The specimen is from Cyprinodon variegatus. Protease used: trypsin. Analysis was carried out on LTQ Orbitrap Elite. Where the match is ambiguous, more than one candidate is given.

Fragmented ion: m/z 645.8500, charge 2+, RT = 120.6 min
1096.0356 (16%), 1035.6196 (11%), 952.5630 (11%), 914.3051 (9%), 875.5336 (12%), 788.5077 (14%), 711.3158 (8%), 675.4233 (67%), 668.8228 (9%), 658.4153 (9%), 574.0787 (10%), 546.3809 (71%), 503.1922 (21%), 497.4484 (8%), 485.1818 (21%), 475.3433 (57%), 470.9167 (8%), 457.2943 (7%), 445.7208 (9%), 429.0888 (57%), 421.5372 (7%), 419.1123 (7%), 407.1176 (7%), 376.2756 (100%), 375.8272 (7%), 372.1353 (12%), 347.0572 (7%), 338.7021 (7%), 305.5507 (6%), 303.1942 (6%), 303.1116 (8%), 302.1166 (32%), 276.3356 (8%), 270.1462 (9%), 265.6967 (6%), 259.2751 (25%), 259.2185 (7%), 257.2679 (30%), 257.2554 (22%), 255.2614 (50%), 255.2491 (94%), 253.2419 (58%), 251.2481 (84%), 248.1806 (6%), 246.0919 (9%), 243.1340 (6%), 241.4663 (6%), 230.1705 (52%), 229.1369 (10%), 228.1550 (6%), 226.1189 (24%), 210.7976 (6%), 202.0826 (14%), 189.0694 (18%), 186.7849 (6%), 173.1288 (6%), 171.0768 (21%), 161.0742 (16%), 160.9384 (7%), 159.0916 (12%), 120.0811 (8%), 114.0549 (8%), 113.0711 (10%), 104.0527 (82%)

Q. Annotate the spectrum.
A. 376.2756 y1 +K[+229.1629]; 475.3433 y2 +V; 546.3809 y3 +A; 675.4233 y4 +E; 788.5077 y5 +L; 875.5336 y6 +S; 114.0549 b1 +[+42.0106]-A; 171.0768 b2 +G; 302.1166 b3 +M; 503.1922 b5 +NS; 485.1818 b5-H2O; 303.1116 int GMN; 104.0527 M immonium; 230.1705 cleaved tag

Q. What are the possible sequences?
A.
- [+42.0106]-AGMNSLEAVK[+229.1629] | 0.99

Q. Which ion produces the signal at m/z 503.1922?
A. Ion b5 is the peak at m/z 503.1922: the first 5 residues (AGMNS), charge 1+.